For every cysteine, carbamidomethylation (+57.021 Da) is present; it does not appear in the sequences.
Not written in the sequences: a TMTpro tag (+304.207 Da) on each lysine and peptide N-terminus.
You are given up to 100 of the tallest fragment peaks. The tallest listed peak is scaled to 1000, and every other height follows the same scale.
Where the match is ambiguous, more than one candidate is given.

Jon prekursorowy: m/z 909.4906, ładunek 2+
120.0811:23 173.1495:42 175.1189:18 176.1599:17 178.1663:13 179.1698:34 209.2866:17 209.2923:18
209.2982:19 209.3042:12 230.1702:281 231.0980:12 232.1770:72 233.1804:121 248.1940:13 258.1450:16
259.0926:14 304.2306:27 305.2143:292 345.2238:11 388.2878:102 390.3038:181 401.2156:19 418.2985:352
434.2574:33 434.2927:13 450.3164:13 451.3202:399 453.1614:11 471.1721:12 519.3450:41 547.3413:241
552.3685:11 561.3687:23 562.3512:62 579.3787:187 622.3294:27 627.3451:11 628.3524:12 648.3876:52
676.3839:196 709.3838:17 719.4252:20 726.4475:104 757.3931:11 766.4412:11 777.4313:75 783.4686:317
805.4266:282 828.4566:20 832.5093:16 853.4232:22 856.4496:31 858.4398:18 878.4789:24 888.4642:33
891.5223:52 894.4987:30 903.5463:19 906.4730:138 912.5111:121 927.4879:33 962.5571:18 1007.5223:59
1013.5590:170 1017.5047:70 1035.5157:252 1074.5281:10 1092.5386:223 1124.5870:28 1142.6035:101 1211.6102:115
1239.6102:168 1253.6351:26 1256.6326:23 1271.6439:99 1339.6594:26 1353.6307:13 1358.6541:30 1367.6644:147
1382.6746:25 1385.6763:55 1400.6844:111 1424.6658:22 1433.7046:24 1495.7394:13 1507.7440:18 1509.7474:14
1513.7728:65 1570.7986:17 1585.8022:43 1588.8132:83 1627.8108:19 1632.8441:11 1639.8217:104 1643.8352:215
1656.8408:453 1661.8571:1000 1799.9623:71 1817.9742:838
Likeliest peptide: LEEETEGFQK
Estimated probability: 0.99
Calculated mass: 1816.9704 Da
Share of listed intensity explained: 61%
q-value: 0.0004
Organism: Python bivittatus
Order not fixed by the main ion series: none
Peak labels:
F immonium	120.0811
int. ET	231.0980
int. EE	259.0926
cleaved tag	305.2143
a1	390.3038
b1	418.2985
y1-NH3	434.2927
y1	451.3202
a2	519.3450
b2	547.3413
y2-H2O	561.3687
y2-NH3	562.3512
y2	579.3787
a3	648.3876
b3	676.3839
y3	726.4475
y4-NH3	766.4412
a4	777.4313
y4	783.4686
b4	805.4266
a5	878.4789
b5-H2O	888.4642
y5-H2O	894.4987
b5	906.4730
y5	912.5111
a6	1007.5223
y6	1013.5590
b6-H2O	1017.5047
b6	1035.5157
b7-H2O	1074.5281
b7	1092.5386
y7-H2O	1124.5870
y7	1142.6035
a8	1211.6102
b8	1239.6102
y8-H2O	1253.6351
y8	1271.6439
b9	1367.6644
y9-H2O	1382.6746
y9	1400.6844
precursor	1817.9742

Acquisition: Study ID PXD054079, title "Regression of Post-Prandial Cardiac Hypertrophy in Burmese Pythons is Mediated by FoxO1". Source organism: Python bivittatus. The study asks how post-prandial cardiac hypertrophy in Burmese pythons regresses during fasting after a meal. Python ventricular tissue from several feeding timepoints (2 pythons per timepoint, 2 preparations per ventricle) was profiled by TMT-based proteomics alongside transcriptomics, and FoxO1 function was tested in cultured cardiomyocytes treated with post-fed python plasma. The sample: material: heart ventricle tissue; mixed: pooled feeding timepoints (TMT multiplex). Proteins were proteolysed with trypsin. Instrument for these spectra: Q Exactive HF-X. Fragments with a clear isotope pattern were recalculated as singly charged ions.